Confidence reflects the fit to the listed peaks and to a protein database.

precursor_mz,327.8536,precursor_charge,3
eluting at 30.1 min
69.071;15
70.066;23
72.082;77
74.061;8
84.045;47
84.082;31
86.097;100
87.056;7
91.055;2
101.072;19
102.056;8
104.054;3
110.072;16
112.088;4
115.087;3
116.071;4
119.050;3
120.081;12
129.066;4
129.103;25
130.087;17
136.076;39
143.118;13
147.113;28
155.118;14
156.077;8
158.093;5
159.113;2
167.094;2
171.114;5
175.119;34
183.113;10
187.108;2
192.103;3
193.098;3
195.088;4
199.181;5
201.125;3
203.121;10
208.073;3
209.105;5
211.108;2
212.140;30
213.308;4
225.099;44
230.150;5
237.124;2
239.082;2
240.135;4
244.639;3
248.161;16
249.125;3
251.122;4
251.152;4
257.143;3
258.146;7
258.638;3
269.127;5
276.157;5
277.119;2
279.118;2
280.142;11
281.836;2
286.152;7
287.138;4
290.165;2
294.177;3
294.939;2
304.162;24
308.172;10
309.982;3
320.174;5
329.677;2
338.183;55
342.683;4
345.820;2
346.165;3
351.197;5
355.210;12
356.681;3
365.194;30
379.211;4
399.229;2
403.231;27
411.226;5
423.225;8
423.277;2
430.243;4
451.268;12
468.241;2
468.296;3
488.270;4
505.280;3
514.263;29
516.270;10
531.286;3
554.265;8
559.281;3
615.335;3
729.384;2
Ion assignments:
ion	m/z
Imm-V	72.082
Imm-E-H2O	84.045
Imm-L/I	86.097
Imm-Q	101.072
Imm-E	102.056
Imm-H	110.072
Imm-R-NH3	112.088
y1-NH3	158.093
y1	175.119
b2	225.099
int. HL	251.152
y4-H2O(2+)	257.143
y2-H2O	286.152
y2-NH3	287.138
b5(2+)	290.165
y2	304.162
b3-H2O	320.174
b3	338.183
y3	403.231
b4	451.268
y4-NH3	514.263
y4	531.286
Shortlist: {"SHLIQVER": 0.99}
PTMs: none | Formula: C42H72N14O13 | Intensity explained: 48% | Cleavages seen: 6 of 7 | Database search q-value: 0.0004 | Order not fixed by the main ion series: S1-H2

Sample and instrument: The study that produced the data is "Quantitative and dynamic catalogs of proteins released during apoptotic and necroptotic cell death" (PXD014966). The sample is from Homo sapiens. Recorded for this sample: time: 7 h; method: label-free. Digestion of the proteins employed trypsin. Fragmentation method: HCD.